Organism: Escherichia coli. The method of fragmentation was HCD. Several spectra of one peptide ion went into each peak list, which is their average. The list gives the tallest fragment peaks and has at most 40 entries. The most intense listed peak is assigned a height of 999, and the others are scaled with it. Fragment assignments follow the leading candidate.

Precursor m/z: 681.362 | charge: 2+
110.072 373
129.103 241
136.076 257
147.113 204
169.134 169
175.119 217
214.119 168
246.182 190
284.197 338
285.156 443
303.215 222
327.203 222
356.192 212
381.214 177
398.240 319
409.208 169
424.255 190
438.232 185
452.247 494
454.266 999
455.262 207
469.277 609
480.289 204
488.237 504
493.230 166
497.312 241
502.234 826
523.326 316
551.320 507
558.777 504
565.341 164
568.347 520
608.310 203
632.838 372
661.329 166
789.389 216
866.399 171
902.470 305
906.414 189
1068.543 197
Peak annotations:
| m/z | ion |
|---|---|
| 147.11 | y1 +K |
| 246.18 | y2 +V |
| 1068.54 | y10 |
| 632.84 | y12^2 +PV |
| 409.21 | b4 |
| 866.40 | b9 |
| 502.23 | b10^2 +H |
| 558.78 | b11^2 +L |
| 608.31 | b12^2 +V |
| 129.10 | y1-18 |
| 565.34 | y5-18 |
| 493.23 | b10-18^2 |
| 381.21 | a4 |
| 110.07 | imm(H) |
Call: PPVDGQANSHLVK, 0.99
Formula: C59H96N18O19
Monoisotopic mass: 1360.7099 Da
Intensity explained: 32%
Source protein: UPF0235 protein YggU (yggU, P52060)
Order not shown by the fragments: P2-V3, G5-S9